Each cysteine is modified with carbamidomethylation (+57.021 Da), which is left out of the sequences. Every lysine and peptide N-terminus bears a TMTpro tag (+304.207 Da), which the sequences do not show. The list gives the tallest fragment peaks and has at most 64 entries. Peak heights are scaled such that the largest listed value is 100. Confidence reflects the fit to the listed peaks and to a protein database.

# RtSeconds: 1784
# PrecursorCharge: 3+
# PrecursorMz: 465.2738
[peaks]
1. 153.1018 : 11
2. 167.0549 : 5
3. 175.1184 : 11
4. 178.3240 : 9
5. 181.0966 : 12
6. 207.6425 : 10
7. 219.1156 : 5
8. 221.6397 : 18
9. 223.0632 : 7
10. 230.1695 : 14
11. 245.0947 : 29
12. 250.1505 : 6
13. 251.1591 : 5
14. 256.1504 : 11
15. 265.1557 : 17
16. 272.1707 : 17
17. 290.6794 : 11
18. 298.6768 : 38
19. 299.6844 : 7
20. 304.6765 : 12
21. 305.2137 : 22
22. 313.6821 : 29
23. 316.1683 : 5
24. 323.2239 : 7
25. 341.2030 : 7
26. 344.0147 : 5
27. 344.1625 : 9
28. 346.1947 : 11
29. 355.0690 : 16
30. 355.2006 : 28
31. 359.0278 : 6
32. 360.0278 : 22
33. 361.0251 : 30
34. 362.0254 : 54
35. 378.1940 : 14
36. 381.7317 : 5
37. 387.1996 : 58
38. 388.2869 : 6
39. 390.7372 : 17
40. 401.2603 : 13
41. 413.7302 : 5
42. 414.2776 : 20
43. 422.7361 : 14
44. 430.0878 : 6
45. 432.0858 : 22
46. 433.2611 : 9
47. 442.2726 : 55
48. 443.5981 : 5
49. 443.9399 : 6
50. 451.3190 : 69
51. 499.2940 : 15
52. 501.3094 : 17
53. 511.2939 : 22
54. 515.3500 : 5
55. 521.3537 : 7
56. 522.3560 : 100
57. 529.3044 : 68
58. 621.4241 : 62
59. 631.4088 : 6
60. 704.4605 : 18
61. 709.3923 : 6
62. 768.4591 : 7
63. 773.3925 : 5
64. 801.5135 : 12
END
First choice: HSPM[Oxidation]VAK
Assignment confidence: 99%
Modified residues: oxidation on M4
Error: -3.5 ppm
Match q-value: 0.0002
From protein: Ribonucleoside-diphosphate reductase large subunit (RRM1, P23921)
Stretches of unproven order: none
Ions assigned:
ion	m/z
b1++	221.6397
internal-PM[Oxidation]	245.0947
b2-H2O++	256.1504
b2++	265.1557
b3-H2O++	304.6765
tag ion	305.2137
b3++	313.6821
internal-PM[Oxidation]V	344.1625
b4-H2O++	378.1940
b4++	387.1996
y5-CH4SO++	401.2603
a1	414.2776
y5++	433.2611
b1	442.2726
prec-CH4SO+++	443.9399
y1	451.3190
a2	501.3094
b2-H2O	511.2939
y2	522.3560
b2	529.3044
y3	621.4241
y4-CH4SO	704.4605
b4-CH4SO	709.3923
y4	768.4591
b4	773.3925
y5-CH4SO	801.5135

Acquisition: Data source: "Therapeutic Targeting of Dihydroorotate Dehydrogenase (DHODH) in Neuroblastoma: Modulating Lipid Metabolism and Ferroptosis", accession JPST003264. Sample species: Homo sapiens. Sample conditions: strain: SK-N-BE(2)C; material: cells; medium: DMEM with 10% fetal bovine serum; mixed conditions: Regorafenib vs DMSO vehicle, DHODH shRNA knockdown vs LacZ control; fraction: fraction 7. Proteins were cut into peptides with trypsin. Instrument and fragmentation method: Orbitrap Fusion Lumos, HCD.